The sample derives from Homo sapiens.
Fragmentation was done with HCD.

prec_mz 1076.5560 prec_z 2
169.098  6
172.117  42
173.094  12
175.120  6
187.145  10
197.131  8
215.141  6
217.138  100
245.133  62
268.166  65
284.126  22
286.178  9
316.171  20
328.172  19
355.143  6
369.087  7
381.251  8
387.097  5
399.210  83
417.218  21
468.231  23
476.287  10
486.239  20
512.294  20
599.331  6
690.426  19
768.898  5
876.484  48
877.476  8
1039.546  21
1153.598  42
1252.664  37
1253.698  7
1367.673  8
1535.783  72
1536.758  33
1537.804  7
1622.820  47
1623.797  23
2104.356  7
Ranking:
1. MIATISPADVNYGETLSTLR (confidence 0.99)
Mods: none
Formula: C93H154N24O32S
Precursor mass error: +4.3 ppm
Share of listed intensity explained: 78%
Bonds covered: 13 of 19
Protein match: Kinesin-like protein KIF16B (KIF16B, Q96L93)
Protein positions: 331-350
Organism: Homo sapiens
Neutral mass: 2151.097 Da
Order taken from the database: M1-I2, P7-A8, G13-E14, T15-L16, S17-L19
Interpreted peaks: 217.138 is a2; 399.210 is b4-H2O; 1535.783 is y14; 268.166 is int(IAT-H2O); 245.133 is b2; 876.484 is y8; 1622.820 is y15; 1153.598 is y10; 1252.664 is y11; 284.126 is int(PAD); 1039.546 is y9; 417.218 is b4; 316.171 is b3; 512.294 is b5-H2O; 690.426 is y6; 173.094 is int(AT); 476.287 is y4; 187.145 is int(TI-CO); 286.178 is int(IAT); 1367.673 is y12; 197.131 is int(TI-H2O); 175.120 is y1; 215.141 is int(TI); 169.098 is int(PA); 599.331 is b6-H2O